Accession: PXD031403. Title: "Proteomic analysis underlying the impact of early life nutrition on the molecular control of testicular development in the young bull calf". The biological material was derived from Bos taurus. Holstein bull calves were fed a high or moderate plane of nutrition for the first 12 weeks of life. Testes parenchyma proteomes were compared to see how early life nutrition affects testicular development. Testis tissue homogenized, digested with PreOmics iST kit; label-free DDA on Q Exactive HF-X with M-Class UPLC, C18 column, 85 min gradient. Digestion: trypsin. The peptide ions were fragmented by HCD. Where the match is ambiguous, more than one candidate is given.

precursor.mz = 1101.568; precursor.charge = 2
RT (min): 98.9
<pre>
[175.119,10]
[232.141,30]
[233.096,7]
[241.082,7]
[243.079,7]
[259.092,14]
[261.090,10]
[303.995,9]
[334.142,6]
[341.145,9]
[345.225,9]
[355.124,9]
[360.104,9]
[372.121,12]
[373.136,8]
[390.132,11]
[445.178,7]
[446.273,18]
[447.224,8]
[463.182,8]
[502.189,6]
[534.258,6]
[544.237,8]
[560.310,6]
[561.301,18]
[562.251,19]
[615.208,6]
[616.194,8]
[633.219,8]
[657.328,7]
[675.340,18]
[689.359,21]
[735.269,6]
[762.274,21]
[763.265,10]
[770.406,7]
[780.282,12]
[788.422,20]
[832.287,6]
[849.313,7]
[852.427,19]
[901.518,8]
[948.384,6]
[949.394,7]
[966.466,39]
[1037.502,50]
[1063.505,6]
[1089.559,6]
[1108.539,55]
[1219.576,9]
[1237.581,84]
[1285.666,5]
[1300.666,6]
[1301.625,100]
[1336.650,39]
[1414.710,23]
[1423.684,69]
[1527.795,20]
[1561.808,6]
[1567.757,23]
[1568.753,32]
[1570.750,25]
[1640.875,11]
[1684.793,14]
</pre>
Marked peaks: 334.142: SM(+15.99)V internal, 355.124: QDE-H2O internal, 373.136: QDE internal, 445.178: b4-H2O, 463.182: b4, 534.258: a5, 544.237: b5-H2O, 562.251: b5, 657.328: b6-H2O, 675.340: b6, 770.406: b7-H2O, 788.422: b7, 901.518: b8, 1089.559: y10, 1301.625: y12, 1414.710: y13, 1527.795: y14, 1567.757: b14-NH3, 1568.753: b14-NH3 isotope, 1640.875: y15
Best match: DLSM(+15.99)VILLPDDIQDEATGLK (prob. 90%)
Molecular formula: C95H160N22O35S
Explained intensity: 32%
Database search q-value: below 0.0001
Species: Bos taurus
Order taken from the database: D1-M4, P9-D10, D11-K20
Apparently also in the isolation window: EMEENFSVEAANYQDTIGR, charge 2, m/z 1101.98; its peaks: 175.119: y1, 232.141: y2, 261.090: b2, 345.225: y3, 390.132: b3, 446.273: y4, 561.301: y5, 633.219: b5, 689.359: y6, 852.427: y7, 966.466: y8, 1037.502: y9, 1108.539: y10, 1237.581: y11, 1336.650: y12, 1423.684: y13, 1570.750: y14, 1684.793: y15